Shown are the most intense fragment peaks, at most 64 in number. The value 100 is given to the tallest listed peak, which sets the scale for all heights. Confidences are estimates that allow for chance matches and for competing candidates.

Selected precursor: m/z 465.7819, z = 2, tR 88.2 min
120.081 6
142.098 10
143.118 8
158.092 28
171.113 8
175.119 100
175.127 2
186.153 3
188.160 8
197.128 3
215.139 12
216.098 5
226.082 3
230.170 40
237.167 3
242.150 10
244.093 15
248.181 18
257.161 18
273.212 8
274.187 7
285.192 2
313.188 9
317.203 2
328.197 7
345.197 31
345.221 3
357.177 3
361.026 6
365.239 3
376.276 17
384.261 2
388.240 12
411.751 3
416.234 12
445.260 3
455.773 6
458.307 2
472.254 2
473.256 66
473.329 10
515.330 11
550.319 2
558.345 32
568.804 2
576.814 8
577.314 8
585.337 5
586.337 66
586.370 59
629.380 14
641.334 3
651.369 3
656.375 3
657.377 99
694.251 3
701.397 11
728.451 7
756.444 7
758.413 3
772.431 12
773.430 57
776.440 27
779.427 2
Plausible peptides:
- (tmt)-DAGLAVR | 0.99
Monoisotopic mass: 929.5497 Da; Intensity explained: 69%; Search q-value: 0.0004; Protein match: Bifunctional purine biosynthesis protein ATIC (ATIC, P31939); Taxon: Homo sapiens; Neutral mass: 929.549 Da; Residues whose order the peaks leave open: none
Marked peaks:
- y1 +R, 175.119
- y2 +V, 274.187
- y3 +A, 345.221
- y4 +L, 458.307
- y5 +G, 515.330
- y6 +A, 586.370
- b1 +(tmt)-D, 345.197
- b2 +A, 416.234
- b3 +G, 473.256
- b4 +L, 586.337
- b5 +A, 657.377
- b6 +V, 756.444
- y1-NH3, 158.092
- y2-NH3, 257.161
- y3-NH3, 328.197
- a1, 317.203
- a2, 388.240
- a3, 445.260
- a4, 558.345
- a5, 629.380
- a6, 728.451
- internal GL-CO, 143.118
- internal GL, 171.113
- internal AGL, 242.150
- internal AGLA, 313.188
- intact tag, 230.170

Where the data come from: Species: Homo sapiens. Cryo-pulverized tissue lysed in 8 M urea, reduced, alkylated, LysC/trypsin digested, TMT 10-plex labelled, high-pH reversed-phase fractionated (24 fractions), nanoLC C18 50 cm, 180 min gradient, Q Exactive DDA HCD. Recorded for this sample: material: lung tissue; clinical group: never-smoker lung adenocarcinoma without EGFR or ALK alteration; extract: tryptic peptides, high-pH reversed-phase fraction, global proteome; fraction: 5. Digest: trypsin. Data were collected with HCD fragmentation on Q Exactive.